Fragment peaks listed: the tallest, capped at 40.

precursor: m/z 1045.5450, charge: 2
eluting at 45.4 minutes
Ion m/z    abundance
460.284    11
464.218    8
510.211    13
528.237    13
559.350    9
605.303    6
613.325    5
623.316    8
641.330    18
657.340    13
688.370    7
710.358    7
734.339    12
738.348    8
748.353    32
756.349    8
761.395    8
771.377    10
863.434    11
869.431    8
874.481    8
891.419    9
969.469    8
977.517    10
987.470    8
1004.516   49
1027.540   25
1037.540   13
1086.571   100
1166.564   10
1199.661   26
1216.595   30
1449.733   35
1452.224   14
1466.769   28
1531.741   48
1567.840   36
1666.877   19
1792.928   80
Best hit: KFETLSYLPDLSDVELAK, carrying a sodium ion in place of a proton (+21.982 Da) at an undetermined site (tentative)
Measured neutral mass: 2089.075 Da
Peak identities: [(460.284, "y4"), (559.350, "y5"), (761.395, "y7"), (874.481, "y8"), (1086.571, "y10"), (1199.661, "y11"), (1449.733, "y13"), (528.237, "b4"), (641.330, "b5"), (891.419, "b7"), (1004.516, "b8"), (1216.595, "b10"), (1531.741, "b13"), (657.340, "y6-NH3"), (623.316, "b5-H2O"), (710.358, "b6-H2O"), (987.470, "b8-NH3"), (863.434, "a7")]

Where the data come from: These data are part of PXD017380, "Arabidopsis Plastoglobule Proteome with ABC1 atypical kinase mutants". Species sampled: Arabidopsis thaliana. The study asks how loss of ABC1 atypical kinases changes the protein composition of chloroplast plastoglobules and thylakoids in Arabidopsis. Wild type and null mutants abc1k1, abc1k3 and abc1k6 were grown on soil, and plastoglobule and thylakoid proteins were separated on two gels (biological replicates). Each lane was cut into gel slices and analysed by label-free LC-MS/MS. The sample: strain: Col-0; time: 2.5 weeks growth; medium: soil, 16 hour photoperiod. The proteins were cleaved with trypsin. Recorded on Q Exactive.